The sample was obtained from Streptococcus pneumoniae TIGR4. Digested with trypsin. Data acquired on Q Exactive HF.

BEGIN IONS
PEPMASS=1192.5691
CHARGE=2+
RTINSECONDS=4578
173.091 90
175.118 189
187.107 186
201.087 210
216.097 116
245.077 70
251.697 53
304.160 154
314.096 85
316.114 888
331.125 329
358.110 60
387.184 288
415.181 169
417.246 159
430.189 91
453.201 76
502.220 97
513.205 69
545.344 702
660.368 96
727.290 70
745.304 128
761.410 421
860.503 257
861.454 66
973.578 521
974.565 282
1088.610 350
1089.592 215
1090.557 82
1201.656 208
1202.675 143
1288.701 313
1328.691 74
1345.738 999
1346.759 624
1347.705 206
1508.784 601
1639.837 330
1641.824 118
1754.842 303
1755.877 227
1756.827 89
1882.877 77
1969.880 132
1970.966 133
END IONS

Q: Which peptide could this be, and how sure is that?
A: AEDVSQDMYGSIDLVTDKIER
P(correct): 0.99
Lower-ranked matches: none

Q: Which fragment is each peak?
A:
175.118 → y1
304.160 → y2
417.246 → y3
545.344 → y4
660.368 → y5
761.410 → y6
973.578 → y8
1088.610 → y9
1201.656 → y10
1288.701 → y11
1345.738 → y12
1508.784 → y13
1639.837 → y14
1754.842 → y15
201.087 → b2
316.114 → b3
415.181 → b4
502.220 → b5
745.304 → b7
1328.691 → y12-NH3
727.290 → b7-H2O
173.091 → a2
187.107 → int. VS
216.097 → int. SQ
245.077 → int. ED
331.125 → int. SQD

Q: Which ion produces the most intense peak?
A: The signal at m/z 1345.738 is annotated y12: the last 12 residues (GSIDLVTDKIER), charge 1+.